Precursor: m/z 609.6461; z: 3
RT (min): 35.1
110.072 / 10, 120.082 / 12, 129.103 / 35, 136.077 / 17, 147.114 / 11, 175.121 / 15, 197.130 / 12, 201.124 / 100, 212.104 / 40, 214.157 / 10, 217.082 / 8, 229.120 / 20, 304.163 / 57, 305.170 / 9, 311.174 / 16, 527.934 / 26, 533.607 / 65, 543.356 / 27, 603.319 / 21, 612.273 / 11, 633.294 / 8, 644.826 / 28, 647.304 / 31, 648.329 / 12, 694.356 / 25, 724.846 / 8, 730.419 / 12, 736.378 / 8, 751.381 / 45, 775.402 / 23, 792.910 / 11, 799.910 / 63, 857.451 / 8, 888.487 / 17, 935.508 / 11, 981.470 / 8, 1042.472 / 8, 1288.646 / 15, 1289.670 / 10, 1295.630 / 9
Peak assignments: 175.121: y_1 | 304.163: y_2 | 647.304: y_5 | 775.402: y_6 | 888.487: y_7 | 1288.646: y_11 | 644.826: y_11^2+ | 694.356: y_12^2+ | 751.381: y_13^2+ | 799.910: y_14^2+ | 533.607: y_14^3+ | 229.120: b_2 | 648.329: b_12^2+ | 201.124: a_2 | 212.104: internal-PN | 311.174: internal-PNV
Candidate: DIPNVGEDVLKDLDER
Posterior probability: 99%
Other candidates: nothing close
PTMs: none | Intensity explained: 65% | Bond coverage: 10 of 15 | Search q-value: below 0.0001

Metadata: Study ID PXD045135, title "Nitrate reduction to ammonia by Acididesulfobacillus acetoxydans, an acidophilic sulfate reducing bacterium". In terms of species, the sample is from Acididesulfobacillus acetoxydans. Conditions of this sample: strain: DSM 29876; material: cells; medium: anoxic basal medium with glycerol and yeast extract; time: mid-exponential phase; treatment: nitrate as electron acceptor (20 mM nitrate). The protein sample was treated with trypsin for digestion. For these measurements the instrument was Orbitrap Exploris 480 and fragmentation was done by HCD.